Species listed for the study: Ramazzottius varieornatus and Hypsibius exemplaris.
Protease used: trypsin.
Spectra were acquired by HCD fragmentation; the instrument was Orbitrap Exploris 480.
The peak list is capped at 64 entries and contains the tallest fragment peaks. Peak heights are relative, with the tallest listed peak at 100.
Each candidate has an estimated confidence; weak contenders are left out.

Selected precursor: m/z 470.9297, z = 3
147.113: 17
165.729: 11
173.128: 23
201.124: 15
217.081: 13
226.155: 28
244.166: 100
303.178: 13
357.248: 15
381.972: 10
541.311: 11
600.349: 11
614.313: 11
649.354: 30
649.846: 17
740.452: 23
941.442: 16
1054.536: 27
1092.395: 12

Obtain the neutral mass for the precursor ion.
1409.767 Da, obtained as 3 × (m/z − 1.00728).

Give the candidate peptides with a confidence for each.
#1 LSENQVHVFLPK 99%

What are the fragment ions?
147.113 y1, 244.166 y2, 357.248 y3, 740.452 y6, 541.311 y9 2+, 649.354 y11 2+, 201.124 b2, 1054.536 b9, 226.155 y2-H2O, 173.128 a2, 217.081 int SE

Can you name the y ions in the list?
y1, y2, y3, y6, y9 and y11.